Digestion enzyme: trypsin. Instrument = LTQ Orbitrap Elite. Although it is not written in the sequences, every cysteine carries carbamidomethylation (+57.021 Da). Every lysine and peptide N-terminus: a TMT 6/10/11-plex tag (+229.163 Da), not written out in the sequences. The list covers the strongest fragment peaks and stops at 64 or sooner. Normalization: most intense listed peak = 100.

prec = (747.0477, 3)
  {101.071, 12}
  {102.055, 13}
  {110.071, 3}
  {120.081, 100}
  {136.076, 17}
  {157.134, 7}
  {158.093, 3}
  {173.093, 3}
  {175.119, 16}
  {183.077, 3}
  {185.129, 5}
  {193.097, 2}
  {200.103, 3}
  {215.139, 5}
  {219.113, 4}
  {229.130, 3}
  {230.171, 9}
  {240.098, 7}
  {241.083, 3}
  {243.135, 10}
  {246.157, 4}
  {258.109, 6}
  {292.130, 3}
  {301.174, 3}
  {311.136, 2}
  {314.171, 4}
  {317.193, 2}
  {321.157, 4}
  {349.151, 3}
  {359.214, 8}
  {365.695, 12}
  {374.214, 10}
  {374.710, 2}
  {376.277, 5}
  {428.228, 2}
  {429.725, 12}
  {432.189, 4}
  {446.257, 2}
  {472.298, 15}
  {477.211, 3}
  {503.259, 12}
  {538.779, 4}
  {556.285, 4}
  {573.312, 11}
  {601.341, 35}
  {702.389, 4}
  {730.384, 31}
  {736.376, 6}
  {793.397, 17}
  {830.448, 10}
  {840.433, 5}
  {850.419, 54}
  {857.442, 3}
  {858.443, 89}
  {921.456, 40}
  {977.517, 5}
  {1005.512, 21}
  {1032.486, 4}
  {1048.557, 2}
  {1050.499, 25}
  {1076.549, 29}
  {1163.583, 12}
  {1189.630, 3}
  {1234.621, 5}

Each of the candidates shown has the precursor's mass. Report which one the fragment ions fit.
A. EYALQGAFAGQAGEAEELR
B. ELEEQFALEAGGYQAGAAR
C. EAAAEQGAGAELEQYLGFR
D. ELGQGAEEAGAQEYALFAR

B, that is, ELEEQFALEAGGYQAGAAR. Match counts for b and y ions: 2 for A, 20 for B, 2 for C and 4 for D.

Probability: 99%
Peak labels:
imm. F	120.081
b5	858.443
y9	850.419
y10	921.456
b3	601.341
b4	730.384
b7	1076.549
y11	1050.499
b6	1005.512
imm. Y	136.076
y8	793.397
y1	175.119
b2	472.298
imm. E	102.055
y12	1163.583
imm. Q	101.071
y6	573.312
int. LE	243.135
y4	374.214
a5	830.448
intact tag	230.171
b1	359.214
int. EQ-H2O	240.098
int. AL-CO	157.134
y7	736.376
int. EQ	258.109
a6	977.517
int. LE-CO	215.139
int. AL	185.129
b5-H2O	840.433
y13	1234.621
y2	246.157
y6-NH3	556.285
int. FA	219.113
int. ALE	314.171
y11-H2O	1032.486
a4	702.389
y2-NH3	229.130
int. YQ	292.130
int. QA	200.103
b8	1189.630
int. GYQ	349.151
y1-NH3	158.093
y3	317.193
a7	1048.557
y5-NH3	428.228